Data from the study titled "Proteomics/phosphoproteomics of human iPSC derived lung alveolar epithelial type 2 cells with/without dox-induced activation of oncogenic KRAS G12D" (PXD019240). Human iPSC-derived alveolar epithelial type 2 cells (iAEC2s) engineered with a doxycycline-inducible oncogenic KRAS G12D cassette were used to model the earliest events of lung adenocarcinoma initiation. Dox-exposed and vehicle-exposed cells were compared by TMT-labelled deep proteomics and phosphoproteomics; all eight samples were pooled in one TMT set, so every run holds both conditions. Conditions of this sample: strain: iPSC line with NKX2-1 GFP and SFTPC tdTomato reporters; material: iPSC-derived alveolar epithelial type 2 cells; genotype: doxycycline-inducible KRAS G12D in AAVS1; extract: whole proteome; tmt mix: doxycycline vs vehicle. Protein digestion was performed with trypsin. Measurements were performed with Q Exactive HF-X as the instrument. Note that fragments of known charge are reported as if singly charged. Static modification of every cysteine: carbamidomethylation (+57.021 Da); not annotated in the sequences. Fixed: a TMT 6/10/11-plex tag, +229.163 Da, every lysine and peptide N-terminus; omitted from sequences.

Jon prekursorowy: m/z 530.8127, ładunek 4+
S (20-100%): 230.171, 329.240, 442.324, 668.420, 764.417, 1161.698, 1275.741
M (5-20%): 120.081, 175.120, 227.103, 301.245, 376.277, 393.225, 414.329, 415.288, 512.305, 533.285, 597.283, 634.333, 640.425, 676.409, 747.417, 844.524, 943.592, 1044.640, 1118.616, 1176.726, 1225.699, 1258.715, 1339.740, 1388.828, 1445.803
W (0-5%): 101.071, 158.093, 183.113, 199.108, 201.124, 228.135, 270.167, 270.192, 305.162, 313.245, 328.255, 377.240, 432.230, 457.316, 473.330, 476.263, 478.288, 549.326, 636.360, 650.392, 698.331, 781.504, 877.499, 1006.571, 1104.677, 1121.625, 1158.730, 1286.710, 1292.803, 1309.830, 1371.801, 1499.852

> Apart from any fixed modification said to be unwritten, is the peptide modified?
Affirmative: oxidation on M12.

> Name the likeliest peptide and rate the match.
VIPELNGKLTGM(ox)AFR
Probability: 0.99

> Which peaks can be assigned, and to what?
imm. F 120.081, y1-NH3 158.093, y1 175.120, internal-PE-CO 199.108, internal-PE 227.103, internal-LN 228.135, whole tag 230.171, a1 301.245, y2-NH3 305.162, b1 329.240, y3 393.225, a2 414.329, internal-GK 415.288, b2 442.324, y4-CH4SO 476.263, y5-CH4SO 533.285, y5 597.283, y6-CH4SO 634.333, a4 640.425, b4 668.420, y6 698.331, y7-CH4SO 747.417, b5 781.504, y8-CH4SO 1104.677, y9-CH4SO 1161.698, y9 1225.699, y10-CH4SO 1275.741, b8-NH3 1292.803, b8 1309.830, y10 1339.740, y11-CH4SO 1388.828